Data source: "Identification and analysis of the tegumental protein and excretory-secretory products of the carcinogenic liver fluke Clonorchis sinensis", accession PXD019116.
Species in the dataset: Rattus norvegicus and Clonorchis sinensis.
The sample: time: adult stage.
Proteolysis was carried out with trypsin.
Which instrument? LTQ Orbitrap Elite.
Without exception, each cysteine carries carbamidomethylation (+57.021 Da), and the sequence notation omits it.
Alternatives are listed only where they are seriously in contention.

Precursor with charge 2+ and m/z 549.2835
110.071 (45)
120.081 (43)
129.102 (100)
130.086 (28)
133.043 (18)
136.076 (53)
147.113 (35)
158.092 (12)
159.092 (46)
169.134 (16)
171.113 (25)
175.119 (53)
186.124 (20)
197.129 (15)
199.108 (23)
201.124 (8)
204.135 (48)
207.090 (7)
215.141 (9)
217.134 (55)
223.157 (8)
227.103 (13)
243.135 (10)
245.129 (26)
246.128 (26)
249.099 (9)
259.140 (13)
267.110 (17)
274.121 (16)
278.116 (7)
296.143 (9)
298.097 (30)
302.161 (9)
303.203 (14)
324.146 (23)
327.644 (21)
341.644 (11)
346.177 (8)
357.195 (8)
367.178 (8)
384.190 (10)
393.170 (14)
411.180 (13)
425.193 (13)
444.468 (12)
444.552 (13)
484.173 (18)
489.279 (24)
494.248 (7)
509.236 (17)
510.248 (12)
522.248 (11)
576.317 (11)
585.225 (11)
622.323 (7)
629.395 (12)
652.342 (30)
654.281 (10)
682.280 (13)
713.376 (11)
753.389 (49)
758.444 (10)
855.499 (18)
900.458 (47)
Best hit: PTWHCIVGK
Confidence: very strong, 99%
Theoretical neutral mass: 1096.5488 Da; Bond coverage: 7 of 8; Termini: one end was not made by the enzyme; Order not fixed by the main ion series: P1-T2
What each peak is:
110.071 (45) [immonium H]
120.081 (43) [?]
129.102 (100) [y1-H2O]
130.086 (28) [y1-NH3]
133.043 (18) [immonium C(cam)]
136.076 (53) [?]
147.113 (35) [y1]
158.092 (12) [?]
159.092 (46) [immonium W]
169.134 (16) [?]
171.113 (25) [a2]
175.119 (53) [?]
186.124 (20) [y2-H2O]
197.129 (15) [?]
199.108 (23) [b2]
201.124 (8) [?]
204.135 (48) [y2]
207.090 (7) [?]
215.141 (9) [?]
217.134 (55) [?]
223.157 (8) [?]
227.103 (13) [?]
243.135 (10) [?]
245.129 (26) [?]
246.128 (26) [?]
249.099 (9) [?]
259.140 (13) [?]
267.110 (17) [?]
274.121 (16) [?]
278.116 (7) [?]
296.143 (9) [?]
298.097 (30) [?]
302.161 (9) [?]
303.203 (14) [y3]
324.146 (23) [?]
327.644 (21) [?]
341.644 (11) [b5++]
346.177 (8) [?]
357.195 (8) [y6++]
367.178 (8) [b3-H2O]
384.190 (10) [?]
393.170 (14) [?]
411.180 (13) [internal HCI]
425.193 (13) [internal TWH]
444.468 (12) [?]
444.552 (13) [?]
484.173 (18) [internal WHC]
489.279 (24) [?]
494.248 (7) [a4]
509.236 (17) [?]
510.248 (12) [internal HCIV]
522.248 (11) [b4]
576.317 (11) [y5]
585.225 (11) [internal TWHC]
622.323 (7) [?]
629.395 (12) [?]
652.342 (30) [?]
654.281 (10) [a5]
682.280 (13) [b5]
713.376 (11) [y6]
753.389 (49) [?]
758.444 (10) [?]
855.499 (18) [?]
900.458 (47) [?]